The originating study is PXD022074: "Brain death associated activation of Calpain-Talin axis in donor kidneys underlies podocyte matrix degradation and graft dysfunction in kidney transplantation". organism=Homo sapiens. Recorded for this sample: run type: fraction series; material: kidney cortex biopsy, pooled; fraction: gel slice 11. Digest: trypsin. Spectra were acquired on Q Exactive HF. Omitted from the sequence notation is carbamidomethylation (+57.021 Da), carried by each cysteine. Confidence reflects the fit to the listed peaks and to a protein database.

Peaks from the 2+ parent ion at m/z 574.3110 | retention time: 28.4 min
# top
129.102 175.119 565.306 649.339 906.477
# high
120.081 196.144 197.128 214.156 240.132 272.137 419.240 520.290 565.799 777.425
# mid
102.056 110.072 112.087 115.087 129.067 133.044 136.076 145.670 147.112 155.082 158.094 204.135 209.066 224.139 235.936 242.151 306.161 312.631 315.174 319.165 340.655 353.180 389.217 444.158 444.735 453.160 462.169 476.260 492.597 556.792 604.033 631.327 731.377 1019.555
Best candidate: QLEKETLMR, firm
Mods: none; Theoretical neutral mass: 1146.6067 Da; Explained intensity: 56%; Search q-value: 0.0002; Source protein: Lamin-B2 (LMNB2, Q03252); Location: 197-205; Species: Homo sapiens
Interpreted peaks:
102.056 → Imm-E
112.087 → Imm-R-NH3
158.094 → y1-NH3
175.119 → y1
214.156 → a2
224.139 → b2-H2O
242.151 → b2
306.161 → y2
353.180 → b3-H2O
389.217 → y6^2
419.240 → y3
444.735 → y7-H2O^2
520.290 → y4
565.306 → precursor-H2O^2
565.799 → precursor-NH3^2
631.327 → y5-H2O
649.339 → y5
777.425 → y6
906.477 → y7
1019.555 → y8